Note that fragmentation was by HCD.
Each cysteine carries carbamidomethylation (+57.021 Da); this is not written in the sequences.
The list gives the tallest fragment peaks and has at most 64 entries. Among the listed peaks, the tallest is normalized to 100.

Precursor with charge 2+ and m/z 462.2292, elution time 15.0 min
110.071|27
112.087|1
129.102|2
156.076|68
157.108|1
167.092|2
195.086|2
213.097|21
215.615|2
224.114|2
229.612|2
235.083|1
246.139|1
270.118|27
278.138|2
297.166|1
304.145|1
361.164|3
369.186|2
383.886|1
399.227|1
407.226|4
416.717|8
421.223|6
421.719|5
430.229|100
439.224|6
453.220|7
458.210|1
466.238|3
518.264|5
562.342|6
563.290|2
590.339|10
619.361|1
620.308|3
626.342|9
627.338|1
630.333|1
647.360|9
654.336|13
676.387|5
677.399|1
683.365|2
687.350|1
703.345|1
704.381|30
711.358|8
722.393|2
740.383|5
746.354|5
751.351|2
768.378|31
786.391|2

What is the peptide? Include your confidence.
  RM(ox)GPPVGGH - very strong

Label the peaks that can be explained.
430.229 -> precursor-64^2, 156.076 -> y1, 768.378 -> b8, 704.381 -> b8-64, 270.118 -> y3, 110.071 -> imm(H), 213.097 -> y2, 654.336 -> b6, 590.339 -> b6-64, 647.360 -> b7-64, 626.342 -> a6, 711.358 -> b7, 453.220 -> precursor-18^2, 740.383 -> a8, 361.164 -> b3, 466.238 -> y5, 620.308 -> y7, 278.138 -> b5^2, 369.186 -> y4, 563.290 -> y6, 195.086 -> y2-18, 751.351 -> b8-17, 683.365 -> a7, 229.612 -> b4^2, 304.145 -> b2, 112.087 -> imm(R-17), 703.345 -> y8-64, 297.166 -> b3-64

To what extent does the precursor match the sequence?
Theoretical m/z 462.2294; mass error -0.5 ppm.

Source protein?
Heterogeneous nuclear ribonucleoprotein L (HNRNPL, P14866), residues 344 to 352.